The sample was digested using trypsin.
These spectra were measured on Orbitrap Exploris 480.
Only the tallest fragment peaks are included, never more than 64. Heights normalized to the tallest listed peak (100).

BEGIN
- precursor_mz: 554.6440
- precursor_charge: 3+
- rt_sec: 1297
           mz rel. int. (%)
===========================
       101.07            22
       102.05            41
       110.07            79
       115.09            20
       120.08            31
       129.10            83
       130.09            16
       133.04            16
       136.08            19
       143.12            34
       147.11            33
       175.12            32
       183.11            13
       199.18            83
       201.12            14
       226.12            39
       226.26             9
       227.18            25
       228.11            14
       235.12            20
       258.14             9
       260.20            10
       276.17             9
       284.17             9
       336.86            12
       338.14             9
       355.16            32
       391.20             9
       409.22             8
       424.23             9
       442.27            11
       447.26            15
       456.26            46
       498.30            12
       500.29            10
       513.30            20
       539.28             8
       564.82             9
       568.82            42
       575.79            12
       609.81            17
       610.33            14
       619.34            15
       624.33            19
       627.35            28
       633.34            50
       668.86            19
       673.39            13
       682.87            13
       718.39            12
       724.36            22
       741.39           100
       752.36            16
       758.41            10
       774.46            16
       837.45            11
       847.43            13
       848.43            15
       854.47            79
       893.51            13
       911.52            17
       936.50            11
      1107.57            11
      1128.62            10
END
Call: LIVTQTM(+15.99)K(+58.01)GLDIQK
Est. probability: 40%
Marked peaks:
Q immonium 101.07
y1-H2O 129.10
y1-NH3 130.09
y1 147.11
a2 199.18
b2 227.18
y2-NH3 258.14
y10-NH3^2 609.81
y6 673.39
y12^2 718.39
b13^2 758.41
y9 1107.57